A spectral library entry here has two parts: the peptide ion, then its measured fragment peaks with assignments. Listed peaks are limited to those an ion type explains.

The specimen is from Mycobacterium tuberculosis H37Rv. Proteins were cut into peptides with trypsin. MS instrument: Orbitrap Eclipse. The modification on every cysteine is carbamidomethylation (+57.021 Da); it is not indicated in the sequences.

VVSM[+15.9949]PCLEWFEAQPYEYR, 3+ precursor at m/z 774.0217
-----
120.081   34 F immonium
136.076   11 Y immonium
159.092   22 W immonium
171.150   5 a2
175.119   17 y1
338.184   18 y2
364.176   16 y5(2+)
371.177   7 int(PCL)
390.169   6 int(PYE)
419.198   5 y6-H2O(2+)
433.212   6 b4
467.227   5 y3
500.220   10 int(PCLE)
630.289   11 y4
686.311   7 y10-NH3(2+)
727.344   100 y5
803.390   5 b7
838.372   6 y6-NH3
855.403   17 y6
926.442   25 y7
932.424   15 b8
1055.482   21 y8
1100.493   6 b9-H2O
1118.514   15 b9
1202.554   13 y9
-----
Confidence in the match: firm, 99%

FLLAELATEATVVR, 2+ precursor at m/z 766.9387
-----
120.081   24 F immonium
155.081   2 int(AT-H2O)
157.133   6 int(LA-CO)
173.092   2 int(AT)
175.119   10 y1
185.129   9 int(LA)
199.182   2 int(LL-CO)
201.087   4 int(AE)
215.139   2 int(EL-CO)
227.176   3 int(LL)
233.165   56 a2
243.135   2 int(EL)
261.160   63 b2
268.164   2 int(LAT-H2O)
274.189   4 y2
286.177   1 int(LAT)
298.213   4 int(LLA)
314.172   18 int(LAE)
373.257   5 y3
374.245   27 b3
385.210   3 int(AELA)
417.287   4 a4
427.256   7 int(LLAE)
445.282   9 b4
474.305   9 y4
528.317   2 y5-NH3
545.342   22 y5
556.315   3 b5-H2O
574.326   12 b5
659.412   4 a6
674.384   19 y6
687.408   4 b6
757.426   2 y7-H2O
775.433   66 y7
828.462   6 y8-H2O
846.470   100 y8
941.545   3 y9-H2O
959.554   71 y9
1070.585   7 y10-H2O
1088.596   65 y10
1141.622   5 y11-H2O
1159.633   77 y11
1254.712   2 y12-H2O
1255.696   2 y12-NH3
1272.719   39 y12
-----
Confidence in the match: firm, 99%

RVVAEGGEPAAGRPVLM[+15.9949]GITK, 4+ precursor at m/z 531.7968
-----
115.050   4 int(GG)
120.081   12 b2-NH3(2+)
129.066   5 int(AG)
129.102   26 y1-H2O
130.086   14 y1-NH3
141.102   12 int(PA-CO)
143.118   9 int(VA-CO)
147.113   23 y1
169.097   6 int(PA)
171.113   8 int(VA)
173.091   6 int(AE-CO)
187.071   13 int(EG)
201.087   10 int(AE)
201.123   6 y4-NH3(2+)
215.138   5 int(IT)
230.149   6 y2-H2O
244.093   8 int(EGG)
248.161   17 y2
278.166   10 b5(2+)
306.677   9 b6(2+)
355.245   14 b3
398.288   8 a4
426.283   27 b4
442.925   71 y13(3+)
527.330   14 a5
544.317   13 y10(2+)
547.839   20 y11-CH4SO(2+)
555.327   35 b5
579.838   41 y11(2+)
583.358   34 y12-CH4SO(2+)
612.352   15 b6
615.359   59 y12(2+)
631.885   66 y13-CH4SO(2+)
641.372   10 a7
663.883   100 y13(2+)
669.369   70 b7
770.417   48 a8
798.413   77 b8
-----
Confidence in the match: firm, 99%